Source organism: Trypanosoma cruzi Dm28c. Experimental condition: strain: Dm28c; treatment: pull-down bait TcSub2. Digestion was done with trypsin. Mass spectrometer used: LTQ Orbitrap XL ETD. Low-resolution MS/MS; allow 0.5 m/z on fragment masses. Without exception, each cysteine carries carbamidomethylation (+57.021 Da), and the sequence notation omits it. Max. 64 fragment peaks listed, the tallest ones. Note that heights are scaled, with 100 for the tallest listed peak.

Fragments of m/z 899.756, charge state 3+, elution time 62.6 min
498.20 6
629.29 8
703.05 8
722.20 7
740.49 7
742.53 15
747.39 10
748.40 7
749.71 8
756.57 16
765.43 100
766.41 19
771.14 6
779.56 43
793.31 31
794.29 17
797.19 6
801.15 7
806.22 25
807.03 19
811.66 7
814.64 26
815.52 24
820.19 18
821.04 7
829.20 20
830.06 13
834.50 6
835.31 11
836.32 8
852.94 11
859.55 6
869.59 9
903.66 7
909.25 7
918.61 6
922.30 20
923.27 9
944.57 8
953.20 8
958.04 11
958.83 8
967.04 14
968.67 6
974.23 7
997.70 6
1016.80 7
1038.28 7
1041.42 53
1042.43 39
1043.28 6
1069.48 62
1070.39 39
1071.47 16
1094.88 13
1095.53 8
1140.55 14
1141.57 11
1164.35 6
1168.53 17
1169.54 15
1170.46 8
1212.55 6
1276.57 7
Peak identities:
793.31 y7
922.30 y8
1069.48 y9
1168.53 y10
829.20 b7
765.43 b14^2
953.20 b17^2
1094.88 b20^2
756.57 b14-H2O^2
629.29 b5 or b11^2
794.29 y7 isotope
830.06 b7 isotope
923.27 y8 isotope
1070.39 y9 isotope
1169.54 y10 isotope
Putative peptide: AYHEQLSVSEISNAVFEPAS[Formyl]MMTK (confidence 10%); AYHEQLS[Formyl]VSEISNAVFEPASMMTK (confidence 10%); AYHEQLSVS[Formyl]EISNAVFEPASMMTK (confidence 10%); AYHEQLSVSEIS[Formyl]NAVFEPASMMTK (confidence 5%)
The doubt is over which residue is modified.